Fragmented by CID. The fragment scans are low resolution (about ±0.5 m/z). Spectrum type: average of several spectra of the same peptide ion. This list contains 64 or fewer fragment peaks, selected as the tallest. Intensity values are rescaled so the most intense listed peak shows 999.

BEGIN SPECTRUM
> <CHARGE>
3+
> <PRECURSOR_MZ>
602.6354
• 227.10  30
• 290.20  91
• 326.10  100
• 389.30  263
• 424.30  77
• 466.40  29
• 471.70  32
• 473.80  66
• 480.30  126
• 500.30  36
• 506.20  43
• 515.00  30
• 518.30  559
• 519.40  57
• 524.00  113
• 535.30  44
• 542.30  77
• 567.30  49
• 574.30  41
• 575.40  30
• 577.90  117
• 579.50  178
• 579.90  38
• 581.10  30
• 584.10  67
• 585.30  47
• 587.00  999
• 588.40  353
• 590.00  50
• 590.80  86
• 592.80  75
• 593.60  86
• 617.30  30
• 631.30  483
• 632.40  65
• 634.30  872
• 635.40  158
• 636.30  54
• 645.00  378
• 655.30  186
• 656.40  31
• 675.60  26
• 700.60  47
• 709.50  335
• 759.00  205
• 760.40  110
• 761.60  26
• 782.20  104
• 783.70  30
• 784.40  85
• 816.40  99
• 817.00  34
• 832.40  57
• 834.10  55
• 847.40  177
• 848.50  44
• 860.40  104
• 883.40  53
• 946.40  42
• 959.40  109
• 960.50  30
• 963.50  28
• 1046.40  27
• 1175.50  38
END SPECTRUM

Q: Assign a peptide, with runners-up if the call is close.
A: KDQYVPEVSELEVDR
How sure: 0.99

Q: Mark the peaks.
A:
ion	m/z
y2	290.20
y3	389.30
y4	518.30
y5	631.30
y6	760.40
y7	847.40
y7++	424.30
y8	946.40
y8++	473.80
y10++	587.00
y13++	782.20
b4	535.30
b5	634.30
b7	860.40
b8	959.40
b8++	480.30
b9	1046.40
b9++	524.00
b10	1175.50
b10++	588.40
b11++	645.00
b12++	709.50
b13++	759.00
b14++	816.40
y4-H2O	500.30
y10-H2O++	577.90
b2-NH3	227.10
b5-NH3	617.30
b10-H2O++	579.50
y4 13C	519.40
y5 13C	632.40
b5 13C	635.40
y6 13C	761.60
y7 13C	848.50
b8 13C	960.50

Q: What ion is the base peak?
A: m/z 587.00, ion y10++, the last 10 residues (PEVSELEVDR), charge 2+.

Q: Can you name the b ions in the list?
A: b4, b5, b7, b8, b9, b10, b11, b12, b13 and b14.